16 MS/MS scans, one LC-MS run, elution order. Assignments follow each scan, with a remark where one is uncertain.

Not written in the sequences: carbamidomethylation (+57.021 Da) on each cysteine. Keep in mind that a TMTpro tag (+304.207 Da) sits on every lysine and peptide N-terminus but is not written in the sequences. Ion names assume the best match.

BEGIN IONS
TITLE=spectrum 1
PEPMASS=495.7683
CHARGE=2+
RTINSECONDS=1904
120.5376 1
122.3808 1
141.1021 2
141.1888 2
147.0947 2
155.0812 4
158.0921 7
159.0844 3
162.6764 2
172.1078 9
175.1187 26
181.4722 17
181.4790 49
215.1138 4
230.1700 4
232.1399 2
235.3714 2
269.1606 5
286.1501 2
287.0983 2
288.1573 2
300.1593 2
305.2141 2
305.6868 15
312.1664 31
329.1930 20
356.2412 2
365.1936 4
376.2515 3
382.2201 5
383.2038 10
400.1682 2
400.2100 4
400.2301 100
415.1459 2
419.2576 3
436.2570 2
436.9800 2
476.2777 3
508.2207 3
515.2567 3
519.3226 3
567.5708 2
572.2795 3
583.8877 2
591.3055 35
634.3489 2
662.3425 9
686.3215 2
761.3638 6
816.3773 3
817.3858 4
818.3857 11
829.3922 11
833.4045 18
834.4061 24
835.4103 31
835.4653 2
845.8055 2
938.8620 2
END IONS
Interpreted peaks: y4 at 400.2301, b3 at 591.3055, y3-17 at 312.1664, y1 at 175.1187, y3 at 329.1930, y4-17 at 383.2038, b4 at 662.3425, y1-17 at 158.0921, y4-18 at 382.2201, y2-17 at 215.1138, internal PG at 155.0812, b2 at 476.2777, y6 at 572.2795, y5 at 515.2567, b1 at 419.2576, y2 at 232.1399, whole tag at 305.2141, a4 at 634.3489
Suggested sequence: NGDAPGR
Probability correct: 99%
Calculated monoisotopic mass: 989.5215 Da
Mass error: +0.6 ppm
Backbone bonds with an ion: 6 of 6
Observed mass: 989.522 Da

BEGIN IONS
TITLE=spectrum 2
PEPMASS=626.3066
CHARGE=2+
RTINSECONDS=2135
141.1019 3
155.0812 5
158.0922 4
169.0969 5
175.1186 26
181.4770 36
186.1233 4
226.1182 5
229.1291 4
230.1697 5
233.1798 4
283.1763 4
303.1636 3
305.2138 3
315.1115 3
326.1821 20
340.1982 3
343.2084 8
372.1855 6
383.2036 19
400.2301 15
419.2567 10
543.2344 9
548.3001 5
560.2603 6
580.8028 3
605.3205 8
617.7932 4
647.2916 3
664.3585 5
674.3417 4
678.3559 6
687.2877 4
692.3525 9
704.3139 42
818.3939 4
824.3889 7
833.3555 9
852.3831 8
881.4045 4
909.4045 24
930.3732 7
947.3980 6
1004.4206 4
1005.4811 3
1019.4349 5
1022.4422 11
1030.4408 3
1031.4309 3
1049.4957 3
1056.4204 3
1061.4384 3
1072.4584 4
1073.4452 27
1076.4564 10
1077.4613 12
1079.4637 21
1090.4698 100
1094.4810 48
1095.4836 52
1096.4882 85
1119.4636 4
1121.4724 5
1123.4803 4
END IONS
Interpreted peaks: y7 at 704.3139, y1 at 175.1186, b6 at 909.4045, y3-17 at 326.1821, y4-17 at 383.2036, y4 at 400.2301, b1 at 419.2567, y8 at 833.3555, y5-17 at 543.2344, b4 at 692.3525, b5 at 852.3831, y3 at 343.2084, b3 at 605.3205, a5 at 824.3889, y5 at 560.2603, b2 at 548.3001, internal GPA at 226.1182, a4 at 664.3585, y1-17 at 158.0922, prec-17(2+) at 617.7932, y7-17 at 687.2877, b4-18 at 674.3417, a6 at 881.4045, y2-17 at 229.1291, whole tag at 305.2138, internal CGP at 315.1115, y6 at 647.2916
Suggested sequence: NEGSCGPAR
Probability correct: 99%
Calculated monoisotopic mass: 1250.5998 Da
Mass error: -0.9 ppm
Backbone bonds with an ion: 7 of 8
Observed mass: 1250.599 Da

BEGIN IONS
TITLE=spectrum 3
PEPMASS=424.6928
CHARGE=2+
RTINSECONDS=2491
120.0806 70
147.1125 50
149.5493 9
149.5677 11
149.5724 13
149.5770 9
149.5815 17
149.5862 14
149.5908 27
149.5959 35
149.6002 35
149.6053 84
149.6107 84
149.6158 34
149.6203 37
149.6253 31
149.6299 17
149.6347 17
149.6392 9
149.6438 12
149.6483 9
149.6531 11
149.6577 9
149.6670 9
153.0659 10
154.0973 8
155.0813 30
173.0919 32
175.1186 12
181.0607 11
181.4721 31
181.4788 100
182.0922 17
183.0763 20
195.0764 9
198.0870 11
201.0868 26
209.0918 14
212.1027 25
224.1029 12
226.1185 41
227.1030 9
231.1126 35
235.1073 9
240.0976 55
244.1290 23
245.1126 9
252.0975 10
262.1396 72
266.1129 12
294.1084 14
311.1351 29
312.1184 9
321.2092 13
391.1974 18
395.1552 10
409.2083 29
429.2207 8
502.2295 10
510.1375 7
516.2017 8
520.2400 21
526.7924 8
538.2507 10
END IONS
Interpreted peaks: none
Suggested sequence: not identified
Observed mass: 847.371 Da

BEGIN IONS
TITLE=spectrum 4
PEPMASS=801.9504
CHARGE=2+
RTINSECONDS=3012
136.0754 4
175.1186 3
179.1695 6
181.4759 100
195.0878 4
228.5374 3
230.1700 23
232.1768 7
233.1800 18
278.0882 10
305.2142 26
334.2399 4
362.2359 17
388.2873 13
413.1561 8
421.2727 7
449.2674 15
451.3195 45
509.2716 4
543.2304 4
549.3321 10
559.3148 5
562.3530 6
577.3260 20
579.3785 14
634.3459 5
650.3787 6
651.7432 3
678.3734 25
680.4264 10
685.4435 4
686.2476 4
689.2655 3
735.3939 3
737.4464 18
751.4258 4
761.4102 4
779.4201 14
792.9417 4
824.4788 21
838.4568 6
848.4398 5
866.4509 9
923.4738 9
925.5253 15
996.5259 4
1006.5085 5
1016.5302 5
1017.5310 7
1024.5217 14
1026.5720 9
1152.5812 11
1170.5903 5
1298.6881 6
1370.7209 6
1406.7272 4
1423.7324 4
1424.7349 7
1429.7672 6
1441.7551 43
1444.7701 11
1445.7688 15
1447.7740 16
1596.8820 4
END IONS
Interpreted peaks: y1 at 451.3195, whole tag at 305.2142, b4 at 678.3734, y5 at 824.4788, b3 at 577.3260, y4 at 737.4464, b1 at 362.2359, b2 at 449.2674, y6 at 925.5253, y2 at 579.3785, b8 at 1024.5217, b5 at 779.4201, b9 at 1152.5812, y3 at 680.4264, a3 at 549.3321, b6 at 866.4509, y7 at 1026.5720, b7 at 923.4738, a2 at 421.2727, a6 at 838.4568, a4 at 650.3787, y2-17 at 562.3530, b3-18 at 559.3148, b8-18 at 1006.5085, b6-18 at 848.4398, a5 at 751.4258, b5-18 at 761.4102, prec-18(2+) at 792.9417, a8 at 996.5259, a1 at 334.2399
Suggested sequence: GSQTTSGTQK
Probability correct: 99%
Calculated monoisotopic mass: 1601.8870 Da
Mass error: -0.5 ppm
Backbone bonds with an ion: 9 of 9
Observed mass: 1601.886 Da

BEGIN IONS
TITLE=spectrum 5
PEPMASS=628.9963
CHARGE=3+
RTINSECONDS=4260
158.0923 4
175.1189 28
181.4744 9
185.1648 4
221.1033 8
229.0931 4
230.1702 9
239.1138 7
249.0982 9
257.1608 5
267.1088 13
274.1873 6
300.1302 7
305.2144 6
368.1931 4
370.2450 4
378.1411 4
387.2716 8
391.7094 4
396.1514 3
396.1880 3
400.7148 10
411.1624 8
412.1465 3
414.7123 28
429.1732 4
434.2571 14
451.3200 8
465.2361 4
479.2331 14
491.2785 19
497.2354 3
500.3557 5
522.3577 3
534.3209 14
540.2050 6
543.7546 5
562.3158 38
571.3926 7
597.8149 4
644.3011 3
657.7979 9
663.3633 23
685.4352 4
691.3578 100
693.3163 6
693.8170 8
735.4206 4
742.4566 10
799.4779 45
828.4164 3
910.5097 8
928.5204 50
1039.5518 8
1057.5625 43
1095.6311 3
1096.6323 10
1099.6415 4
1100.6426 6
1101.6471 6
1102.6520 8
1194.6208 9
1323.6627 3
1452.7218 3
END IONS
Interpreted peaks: b4 at 691.3578, y9 at 928.5204, y8 at 799.4779, y10 at 1057.5625, b3 at 562.3158, b5(2+) at 414.7123, y1 at 175.1189, a4 at 663.3633, b2 at 491.2785, a3 at 534.3209, b1 at 434.2571, b6(2+) at 479.2331, internal EH at 267.1088, y7 at 742.4566, internal EH-18 at 249.0982, y11 at 1194.6208, b10(2+) at 657.7979, y3 at 387.2716, y10-18 at 1039.5518, b11(2+) isotope at 693.8170, y9-18 at 910.5097, y5 at 571.3926, internal EH-28 at 239.1138, internal GGNA at 300.1302, whole tag at 305.2144, b11(2+) at 693.3163, y2 at 274.1873, y2-17 at 257.1608, y4 at 500.3557, b7(2+) at 543.7546, y1-17 at 158.0923, y3-17 at 370.2450, y6 at 685.4352, internal EHE-18 at 378.1411, internal GGN at 229.0931, y11(2+) at 597.8149, b5 at 828.4164, internal EHE at 396.1514, y12 at 1323.6627
Suggested sequence: EGAEHEEGGNAILVR
Probability correct: 99%
Calculated monoisotopic mass: 1883.9662 Da
Mass error: +0.5 ppm
Backbone bonds with an ion: 14 of 14
Observed mass: 1883.967 Da

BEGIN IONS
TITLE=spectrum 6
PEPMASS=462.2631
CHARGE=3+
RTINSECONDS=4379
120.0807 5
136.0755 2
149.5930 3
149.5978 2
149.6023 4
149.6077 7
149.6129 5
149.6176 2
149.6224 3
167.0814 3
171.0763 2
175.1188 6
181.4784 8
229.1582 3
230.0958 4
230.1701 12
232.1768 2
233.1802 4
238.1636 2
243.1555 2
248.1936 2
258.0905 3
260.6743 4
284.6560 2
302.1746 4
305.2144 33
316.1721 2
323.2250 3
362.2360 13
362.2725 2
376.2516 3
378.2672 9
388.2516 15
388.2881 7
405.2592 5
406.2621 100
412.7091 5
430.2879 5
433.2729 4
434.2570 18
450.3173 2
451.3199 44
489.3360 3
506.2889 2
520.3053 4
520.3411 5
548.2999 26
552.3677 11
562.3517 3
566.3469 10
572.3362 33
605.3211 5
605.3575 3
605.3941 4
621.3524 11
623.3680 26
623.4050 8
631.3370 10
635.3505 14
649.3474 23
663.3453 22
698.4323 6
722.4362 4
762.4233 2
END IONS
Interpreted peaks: b1 at 406.2621, y1 at 451.3199, whole tag at 305.2144, y3 at 623.3680, b3 at 663.3453, a3 at 635.3505, y2 at 566.3469, a1 at 378.2672, y4 at 722.4362, y3-18 at 605.3575
Suggested sequence: TPCVGDK
Probability correct: 98%
Calculated monoisotopic mass: 1383.7677 Da
Mass error: -0.2 ppm
Backbone bonds with an ion: 5 of 6
Observed mass: 1383.767 Da

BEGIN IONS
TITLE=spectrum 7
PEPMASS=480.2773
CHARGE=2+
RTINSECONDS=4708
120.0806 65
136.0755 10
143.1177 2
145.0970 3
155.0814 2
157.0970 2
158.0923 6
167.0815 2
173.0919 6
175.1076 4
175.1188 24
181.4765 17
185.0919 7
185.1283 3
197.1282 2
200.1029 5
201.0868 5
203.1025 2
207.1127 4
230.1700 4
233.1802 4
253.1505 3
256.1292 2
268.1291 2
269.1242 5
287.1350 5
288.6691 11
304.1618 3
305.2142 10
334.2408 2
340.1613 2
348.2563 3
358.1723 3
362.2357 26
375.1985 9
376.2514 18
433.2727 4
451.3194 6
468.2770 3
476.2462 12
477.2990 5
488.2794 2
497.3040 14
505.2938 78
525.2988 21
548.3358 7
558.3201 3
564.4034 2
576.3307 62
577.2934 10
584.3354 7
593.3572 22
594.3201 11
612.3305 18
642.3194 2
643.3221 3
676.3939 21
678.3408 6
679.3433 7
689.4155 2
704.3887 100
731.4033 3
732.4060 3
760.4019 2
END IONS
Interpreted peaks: none
Suggested sequence: unidentified
Observed mass: 958.540 Da

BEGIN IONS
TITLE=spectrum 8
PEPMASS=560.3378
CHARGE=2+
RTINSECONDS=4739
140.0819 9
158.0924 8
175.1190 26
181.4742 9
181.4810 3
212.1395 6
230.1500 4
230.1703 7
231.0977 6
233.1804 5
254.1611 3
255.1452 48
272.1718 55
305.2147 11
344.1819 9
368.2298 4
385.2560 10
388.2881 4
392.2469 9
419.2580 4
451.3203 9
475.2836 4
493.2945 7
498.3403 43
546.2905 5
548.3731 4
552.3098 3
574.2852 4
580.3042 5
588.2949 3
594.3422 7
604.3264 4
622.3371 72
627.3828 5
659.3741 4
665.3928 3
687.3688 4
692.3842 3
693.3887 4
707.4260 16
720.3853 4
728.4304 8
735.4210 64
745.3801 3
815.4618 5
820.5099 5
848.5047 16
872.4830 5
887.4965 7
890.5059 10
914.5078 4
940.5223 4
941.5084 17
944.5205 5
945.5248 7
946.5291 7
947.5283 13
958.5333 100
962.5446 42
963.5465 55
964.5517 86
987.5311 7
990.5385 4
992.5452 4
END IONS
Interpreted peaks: b3 at 622.3371, b4 at 735.4210, y2 at 272.1718, y2-17 at 255.1452, y4 at 498.3403, y1 at 175.1190, a4 at 707.4260, b5 at 848.5047, whole tag at 305.2147, y3 at 385.2560, internal TEL at 344.1819, b1 at 392.2469, y1-17 at 158.0924, y6 at 728.4304, a3 at 594.3422, b2 at 493.2945, internal TE at 231.0977, y5 at 627.3828, a5 at 820.5099, b3-18 at 604.3264, y3-17 at 368.2298, b2-18 at 475.2836, y2-18 at 254.1611
Suggested sequence: STELIPR
Probability correct: 99%
Calculated monoisotopic mass: 1118.6620 Da
Mass error: -0.9 ppm
Backbone bonds with an ion: 6 of 6
Observed mass: 1118.661 Da

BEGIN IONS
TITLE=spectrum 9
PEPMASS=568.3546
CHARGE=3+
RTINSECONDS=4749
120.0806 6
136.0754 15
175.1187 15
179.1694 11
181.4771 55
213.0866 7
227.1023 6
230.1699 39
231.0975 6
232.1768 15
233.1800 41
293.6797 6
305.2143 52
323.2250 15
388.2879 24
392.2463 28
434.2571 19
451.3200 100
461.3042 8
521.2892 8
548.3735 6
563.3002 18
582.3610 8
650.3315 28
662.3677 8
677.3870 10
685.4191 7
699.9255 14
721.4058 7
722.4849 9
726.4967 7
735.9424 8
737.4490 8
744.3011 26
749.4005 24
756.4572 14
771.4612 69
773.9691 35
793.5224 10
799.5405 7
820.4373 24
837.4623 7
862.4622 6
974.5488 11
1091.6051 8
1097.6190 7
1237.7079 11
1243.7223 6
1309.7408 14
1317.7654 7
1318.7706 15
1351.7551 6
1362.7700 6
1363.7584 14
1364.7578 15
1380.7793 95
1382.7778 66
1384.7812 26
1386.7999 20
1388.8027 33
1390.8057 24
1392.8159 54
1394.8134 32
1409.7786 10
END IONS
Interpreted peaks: y1 at 451.3200, whole tag at 305.2143, b3 at 650.3315, b1 at 392.2463, b4 at 749.4005, b5 at 820.4373, b2 at 521.2892, a4 at 721.4058
Suggested sequence: SEEVAKK
Probability correct: 98%
Calculated monoisotopic mass: 1702.0447 Da
Mass error: -1.6 ppm
Backbone bonds with an ion: 6 of 6
Observed mass: 1702.042 Da

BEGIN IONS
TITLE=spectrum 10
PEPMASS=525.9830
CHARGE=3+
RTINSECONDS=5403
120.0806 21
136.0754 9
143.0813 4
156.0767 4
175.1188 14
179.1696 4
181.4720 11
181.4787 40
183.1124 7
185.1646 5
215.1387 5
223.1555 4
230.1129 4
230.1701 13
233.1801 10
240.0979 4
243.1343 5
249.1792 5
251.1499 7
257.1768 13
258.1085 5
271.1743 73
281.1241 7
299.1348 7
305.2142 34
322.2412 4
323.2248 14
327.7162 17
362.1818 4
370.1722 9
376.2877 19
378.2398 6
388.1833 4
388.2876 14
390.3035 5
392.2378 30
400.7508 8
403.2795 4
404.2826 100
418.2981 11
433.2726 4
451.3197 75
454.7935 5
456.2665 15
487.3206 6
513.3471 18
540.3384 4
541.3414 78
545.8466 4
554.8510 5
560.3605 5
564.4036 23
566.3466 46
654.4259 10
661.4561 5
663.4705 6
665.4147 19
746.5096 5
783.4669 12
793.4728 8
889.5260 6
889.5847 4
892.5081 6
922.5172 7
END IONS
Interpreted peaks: b1 at 404.2826, b2 at 541.3414, y1 at 451.3197, b2(2+) at 271.1743, y2 at 566.3466, whole tag at 305.2142, b4(2+) at 392.2378, y3 at 665.4147, a1 at 376.2877, a2 at 513.3471, b3(2+) at 327.7162, b5(2+) at 456.2665, b4 at 783.4669, b3 at 654.4259, y4 at 793.4728, internal HL at 251.1499, y5 at 922.5172, internal EQ at 258.1085, internal LE-28 at 215.1387, internal LE at 243.1343, internal EQ-18 at 240.0979, internal EQ-28 at 230.1129, internal HL-28 at 223.1555
Suggested sequence: VHLEQVDK
Probability correct: 99%
Calculated monoisotopic mass: 1574.9277 Da
Mass error: -0.4 ppm
Backbone bonds with an ion: 7 of 7
Observed mass: 1574.927 Da

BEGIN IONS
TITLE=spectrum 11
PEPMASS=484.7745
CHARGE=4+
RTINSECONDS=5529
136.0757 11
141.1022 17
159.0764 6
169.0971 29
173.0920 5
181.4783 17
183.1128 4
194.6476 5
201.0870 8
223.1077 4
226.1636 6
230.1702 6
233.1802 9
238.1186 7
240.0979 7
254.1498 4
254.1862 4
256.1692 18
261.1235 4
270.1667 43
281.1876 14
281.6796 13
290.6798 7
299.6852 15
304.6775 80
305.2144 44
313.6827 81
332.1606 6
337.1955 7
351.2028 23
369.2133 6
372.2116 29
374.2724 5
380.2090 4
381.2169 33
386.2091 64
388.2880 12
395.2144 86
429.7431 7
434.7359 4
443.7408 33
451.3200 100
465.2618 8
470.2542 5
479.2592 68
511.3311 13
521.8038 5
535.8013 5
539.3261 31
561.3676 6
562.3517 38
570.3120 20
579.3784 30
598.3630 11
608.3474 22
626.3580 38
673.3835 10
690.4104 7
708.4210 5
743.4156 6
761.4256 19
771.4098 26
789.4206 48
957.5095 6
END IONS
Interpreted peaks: y1 at 451.3200, b4(2+) at 395.2144, b3(2+) at 313.6827, b3-18(2+) at 304.6775, b6(2+) at 479.2592, b4-18(2+) at 386.2091, b4 at 789.4206, whole tag at 305.2144, b2(2+) at 270.1667, y2-17 at 562.3517, b3 at 626.3580, b5(2+) at 443.7408, b2 at 539.3261, y2 at 579.3784, internal PA at 169.0971, b4-18 at 771.4098, b3-18 at 608.3474, b8-18(2+) at 570.3120, a4 at 761.4256, internal PA-28 at 141.1022, y2-17(2+) at 281.6796, a2 at 511.3311, imm. Y at 136.0757, a3 at 598.3630, internal AE at 201.0870, y3-18 at 690.4104, internal YPA at 332.1606, y1(2+) at 226.1636, internal SA at 159.0764, b6 at 957.5095, internal PALS at 369.2133, y2-18 at 561.3676, b7(2+) at 535.8013, b6-18(2+) at 470.2542, y3 at 708.4210, internal AE-28 at 173.0920, a1 at 374.2724, b5-18(2+) at 434.7359, internal YP at 261.1235
Suggested sequence: PHSYPALSAEQK
Probability correct: 99%
Calculated monoisotopic mass: 1935.0711 Da
Mass error: -1.1 ppm
Backbone bonds with an ion: 9 of 11
Observed mass: 1935.069 Da

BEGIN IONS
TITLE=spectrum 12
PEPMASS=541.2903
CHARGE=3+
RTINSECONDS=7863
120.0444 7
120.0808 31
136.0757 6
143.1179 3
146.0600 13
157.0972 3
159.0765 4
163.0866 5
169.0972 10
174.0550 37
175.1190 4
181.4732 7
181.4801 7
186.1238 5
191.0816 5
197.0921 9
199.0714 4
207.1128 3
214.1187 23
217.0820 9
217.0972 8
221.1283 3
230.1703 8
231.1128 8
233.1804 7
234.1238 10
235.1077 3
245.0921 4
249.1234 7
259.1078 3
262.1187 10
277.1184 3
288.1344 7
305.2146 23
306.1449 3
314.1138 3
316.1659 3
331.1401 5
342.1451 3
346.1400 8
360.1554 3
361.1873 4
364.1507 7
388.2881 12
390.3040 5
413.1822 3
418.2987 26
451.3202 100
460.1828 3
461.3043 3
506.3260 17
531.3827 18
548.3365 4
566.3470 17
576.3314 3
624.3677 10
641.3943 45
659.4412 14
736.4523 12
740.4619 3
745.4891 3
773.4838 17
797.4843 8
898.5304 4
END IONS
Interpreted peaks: none
Suggested sequence: no confident match
Observed mass: 1620.849 Da

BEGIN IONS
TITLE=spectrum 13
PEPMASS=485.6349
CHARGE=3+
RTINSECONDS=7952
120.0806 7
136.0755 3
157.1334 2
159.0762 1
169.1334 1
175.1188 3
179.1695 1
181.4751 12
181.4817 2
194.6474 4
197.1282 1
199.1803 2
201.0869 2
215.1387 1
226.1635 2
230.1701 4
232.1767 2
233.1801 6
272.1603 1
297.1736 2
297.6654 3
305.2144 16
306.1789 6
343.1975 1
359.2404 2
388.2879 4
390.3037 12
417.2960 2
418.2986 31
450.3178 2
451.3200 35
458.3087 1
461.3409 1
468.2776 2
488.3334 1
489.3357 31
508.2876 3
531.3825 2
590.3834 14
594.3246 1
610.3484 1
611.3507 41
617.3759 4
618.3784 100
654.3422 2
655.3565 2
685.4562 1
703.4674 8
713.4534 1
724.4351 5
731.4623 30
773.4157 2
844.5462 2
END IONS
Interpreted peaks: b3 at 618.3784, y2 at 611.3507, y1 at 451.3200, b2 at 489.3357, b1 at 418.2986, b4 at 731.4623, whole tag at 305.2144, a3 at 590.3834, a1 at 390.3037, a4 at 703.4674, y2(2+) at 306.1789, y3 at 724.4351, y2-17(2+) at 297.6654, y1(2+) at 226.1635, internal AE at 201.0869, b5 at 844.5462, y2-17 at 594.3246, a2 at 461.3409, b4-18 at 713.4534
Suggested sequence: IAELLCK
Probability correct: 95%
Calculated monoisotopic mass: 1453.8824 Da
Mass error: +0.3 ppm
Backbone bonds with an ion: 6 of 6
Observed mass: 1453.883 Da

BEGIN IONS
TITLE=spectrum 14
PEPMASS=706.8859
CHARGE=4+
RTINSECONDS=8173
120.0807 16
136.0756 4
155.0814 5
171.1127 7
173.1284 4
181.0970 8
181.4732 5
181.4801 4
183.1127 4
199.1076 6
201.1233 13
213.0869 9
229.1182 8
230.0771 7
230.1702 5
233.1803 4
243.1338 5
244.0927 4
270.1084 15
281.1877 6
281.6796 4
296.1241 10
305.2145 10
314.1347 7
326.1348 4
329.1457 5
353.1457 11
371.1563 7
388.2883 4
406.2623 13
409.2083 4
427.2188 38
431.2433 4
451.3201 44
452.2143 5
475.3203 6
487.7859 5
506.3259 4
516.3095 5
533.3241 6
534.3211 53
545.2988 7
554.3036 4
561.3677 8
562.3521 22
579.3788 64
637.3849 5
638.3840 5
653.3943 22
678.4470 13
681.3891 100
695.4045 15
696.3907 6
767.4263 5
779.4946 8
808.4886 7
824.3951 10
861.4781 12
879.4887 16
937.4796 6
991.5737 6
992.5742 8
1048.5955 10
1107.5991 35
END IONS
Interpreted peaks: b3 at 681.3891, y2 at 579.3788, b2 at 534.3211, y1 at 451.3201, internal PTLD at 427.2188, b7 at 1107.5991, y2-17 at 562.3521, a3 at 653.3943, imm. F at 120.0807, b5 at 879.4887, internal GPD at 270.1084, b1 at 406.2623, y3 at 678.4470, internal TV at 201.1233, b5-18 at 861.4781, internal PDT-18 at 296.1241, y7 at 1048.5955, whole tag at 305.2145, internal PD at 213.0869, b6 at 992.5742, internal LD at 229.1182, y2-18 at 561.3677, y4 at 779.4946, internal PT-18 at 181.0970, internal PDT at 314.1347, internal GPDT at 371.1563, internal PT-28 at 171.1127, internal DGG at 230.0771, internal PT at 199.1076, y6 at 991.5737, b2-18 at 516.3095, internal GP at 155.0814, internal VDGG at 329.1457, internal IE at 243.1338, y2-17(2+) at 281.6796, internal TV-18 at 183.1127, a2 at 506.3259, internal TV-28 at 173.1284
Suggested sequence: TQFPTLDIEVDGGVGPDTVQK
Probability correct: 99%
Calculated monoisotopic mass: 2823.5151 Da
Mass error: -0.2 ppm
Backbone bonds with an ion: 12 of 20
Observed mass: 2823.514 Da

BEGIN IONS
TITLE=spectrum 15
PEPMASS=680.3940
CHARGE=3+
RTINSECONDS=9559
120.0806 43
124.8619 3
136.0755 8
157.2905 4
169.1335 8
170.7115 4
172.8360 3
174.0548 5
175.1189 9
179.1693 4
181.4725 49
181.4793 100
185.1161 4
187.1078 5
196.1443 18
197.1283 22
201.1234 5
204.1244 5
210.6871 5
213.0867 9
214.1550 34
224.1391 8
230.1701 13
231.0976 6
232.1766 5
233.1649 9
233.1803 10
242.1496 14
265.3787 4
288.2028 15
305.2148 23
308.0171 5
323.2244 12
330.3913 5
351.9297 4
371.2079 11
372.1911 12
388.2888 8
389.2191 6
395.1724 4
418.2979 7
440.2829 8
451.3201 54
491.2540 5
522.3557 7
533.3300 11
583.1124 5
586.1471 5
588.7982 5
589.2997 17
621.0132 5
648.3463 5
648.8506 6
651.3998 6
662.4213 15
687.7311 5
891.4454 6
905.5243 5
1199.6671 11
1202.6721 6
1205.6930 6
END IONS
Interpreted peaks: none
Suggested sequence: no confident match
Observed mass: 2038.160 Da

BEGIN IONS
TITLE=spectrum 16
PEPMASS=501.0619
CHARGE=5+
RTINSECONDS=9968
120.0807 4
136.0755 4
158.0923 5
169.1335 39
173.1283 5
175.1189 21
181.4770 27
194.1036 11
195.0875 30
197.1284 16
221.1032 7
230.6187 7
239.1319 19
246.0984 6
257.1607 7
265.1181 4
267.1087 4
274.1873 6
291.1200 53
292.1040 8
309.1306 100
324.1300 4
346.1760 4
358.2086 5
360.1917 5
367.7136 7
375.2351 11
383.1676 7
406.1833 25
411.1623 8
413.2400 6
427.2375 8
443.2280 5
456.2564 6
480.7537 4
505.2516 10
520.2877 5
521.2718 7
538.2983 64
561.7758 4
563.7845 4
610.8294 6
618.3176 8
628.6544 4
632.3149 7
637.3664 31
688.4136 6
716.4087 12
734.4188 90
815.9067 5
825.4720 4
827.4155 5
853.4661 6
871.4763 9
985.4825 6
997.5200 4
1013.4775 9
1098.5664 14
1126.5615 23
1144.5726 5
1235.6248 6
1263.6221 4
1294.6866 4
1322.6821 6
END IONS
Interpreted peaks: none
Suggested sequence: no confident match
Observed mass: 2500.273 Da

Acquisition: The study's record names Homo sapiens and Mus musculus. Recorded for this sample: run type: fraction series; material: hippocampus; tmt channels: wild type and Crbn knockout mice (4 each); fraction: 4. Proteolytic enzyme: trypsin. The instrument was Orbitrap Eclipse, and the fragmentation method was HCD.